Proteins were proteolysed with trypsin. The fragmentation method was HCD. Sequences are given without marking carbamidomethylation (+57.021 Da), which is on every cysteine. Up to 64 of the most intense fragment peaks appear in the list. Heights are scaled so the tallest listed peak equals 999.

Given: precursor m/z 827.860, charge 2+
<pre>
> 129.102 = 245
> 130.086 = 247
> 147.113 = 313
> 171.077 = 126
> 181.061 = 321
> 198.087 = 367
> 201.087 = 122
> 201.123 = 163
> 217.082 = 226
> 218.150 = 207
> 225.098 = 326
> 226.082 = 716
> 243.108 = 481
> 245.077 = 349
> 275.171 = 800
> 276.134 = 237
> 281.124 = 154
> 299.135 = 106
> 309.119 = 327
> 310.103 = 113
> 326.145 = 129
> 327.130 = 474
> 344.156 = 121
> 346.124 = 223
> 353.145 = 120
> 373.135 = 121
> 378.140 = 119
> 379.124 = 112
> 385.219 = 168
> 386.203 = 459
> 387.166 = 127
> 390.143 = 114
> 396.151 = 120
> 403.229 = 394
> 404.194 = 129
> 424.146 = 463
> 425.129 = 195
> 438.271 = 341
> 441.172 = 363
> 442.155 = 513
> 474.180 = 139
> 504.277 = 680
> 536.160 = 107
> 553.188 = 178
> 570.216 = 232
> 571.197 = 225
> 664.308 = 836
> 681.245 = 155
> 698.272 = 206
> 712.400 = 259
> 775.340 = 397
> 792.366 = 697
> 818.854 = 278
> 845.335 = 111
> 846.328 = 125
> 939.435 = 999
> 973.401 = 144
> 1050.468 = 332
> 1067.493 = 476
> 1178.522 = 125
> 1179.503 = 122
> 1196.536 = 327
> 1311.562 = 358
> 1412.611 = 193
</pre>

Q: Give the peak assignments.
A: y1 +K 147.113 | y2 +A 218.150 | y3 +G 275.171 | y4 +Q 403.229 | y5 +T 504.277 | y6 +C 664.308 | y7 +Q 792.366 | y8 +F 939.435 | y9 +Q 1067.493 | y10 +E 1196.536 | y11 +D 1311.562 | y12 +T 1412.611 | b2 +QN 243.108 | b3 +T 344.156 | y1-H2O 129.102 | y1-NH3 130.086 | y2-NH3 201.123 | y4-H2O 385.219 | y4-NH3 386.203 | y7-NH3 775.340 | y9-NH3 1050.468 | y10-H2O 1178.522 | y10-NH3 1179.503 | b2-H2O 225.098 | b2-NH3 226.082 | b3-H2O 326.145 | b3-NH3 327.130 | b4-H2O 441.172 | b4-NH3 442.155 | b5-H2O 570.216 | b5-NH3 571.197 | b6-H2O 698.272 | b7-H2O 845.335 | b7-NH3 846.328 | b8-H2O 973.401 | parent-H2O++ 818.854 | int(TD) 217.082 | int(DE) 245.077 | int(QF) 276.134 | int(TDE) 346.124 | int(DEQ) 373.135 | int(QCT) 390.143 | int(QFQ) 404.194 | int(TDEQ) 474.180

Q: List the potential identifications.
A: QNTDEQFQCTQGAK [almost certain]

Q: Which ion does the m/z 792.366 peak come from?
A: The peak at m/z 792.366 is the ion y7, which here means the last 7 residues (QCTQGAK), charge 1+.

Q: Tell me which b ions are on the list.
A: b2 and b3.

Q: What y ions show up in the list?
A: y1, y2, y3, y4, y5, y6, y7, y8, y9, y10, y11 and y12.